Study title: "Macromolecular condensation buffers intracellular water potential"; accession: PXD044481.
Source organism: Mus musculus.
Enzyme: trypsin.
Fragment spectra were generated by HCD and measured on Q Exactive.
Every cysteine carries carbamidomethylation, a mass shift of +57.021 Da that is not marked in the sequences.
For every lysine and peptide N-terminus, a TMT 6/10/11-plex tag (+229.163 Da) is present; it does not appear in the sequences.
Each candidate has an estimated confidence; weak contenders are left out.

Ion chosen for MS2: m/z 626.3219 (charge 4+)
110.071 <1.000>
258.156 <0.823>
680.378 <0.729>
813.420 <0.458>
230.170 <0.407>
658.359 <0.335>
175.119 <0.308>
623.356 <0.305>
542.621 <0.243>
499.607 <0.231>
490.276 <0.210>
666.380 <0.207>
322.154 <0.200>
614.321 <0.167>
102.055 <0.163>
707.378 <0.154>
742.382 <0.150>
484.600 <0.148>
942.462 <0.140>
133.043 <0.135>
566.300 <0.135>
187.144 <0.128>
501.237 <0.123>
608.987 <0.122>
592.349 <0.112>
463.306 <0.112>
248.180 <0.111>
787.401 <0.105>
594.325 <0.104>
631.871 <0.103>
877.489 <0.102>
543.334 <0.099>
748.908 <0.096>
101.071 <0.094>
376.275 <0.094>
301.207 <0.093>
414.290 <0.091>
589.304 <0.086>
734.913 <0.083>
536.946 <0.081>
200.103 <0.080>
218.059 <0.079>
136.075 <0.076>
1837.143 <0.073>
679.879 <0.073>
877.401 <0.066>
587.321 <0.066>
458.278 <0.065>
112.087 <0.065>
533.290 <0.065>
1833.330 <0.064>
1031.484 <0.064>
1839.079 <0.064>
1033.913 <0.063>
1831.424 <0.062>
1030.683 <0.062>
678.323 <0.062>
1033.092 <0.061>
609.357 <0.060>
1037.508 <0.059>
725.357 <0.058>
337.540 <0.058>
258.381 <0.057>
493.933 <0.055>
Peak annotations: 175.119 (y1); 322.154 (y2); 678.323 (y5); 301.207 (b1); 414.290 (b2); 543.334 (b3); 658.359 (b4); 787.401 (b5); 623.356 (b7^2+); 680.378 (b8^2+); 748.908 (b9^2+); 499.607 (b9^3+); 542.621 (b10^3+); 566.300 (b11^3+); 608.987 (b12^3+); 258.156 (y2-CH4SO); 501.237 (y4-CH4SO); 614.321 (y5-CH4SO); 742.382 (y6-CH4SO); 813.420 (y7-CH4SO); 942.462 (y8-CH4SO); 200.103 (internal AQ); 101.071 (Q immonium); 102.055 (E immonium); 110.071 (H immonium); 112.087 (R-NH3 immonium); 230.170 (cleaved tag)
Possible peptides: {"ALEDETKNHEAQIQDM(ox)R": 0.99}
Monoisotopic mass: 2501.2586 Da | Matched intensity: 67% | Bonds covered: 13 of 16 | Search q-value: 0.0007 | Organism: Mus musculus | Residues the ladder does not order: T6-K7, I13-D15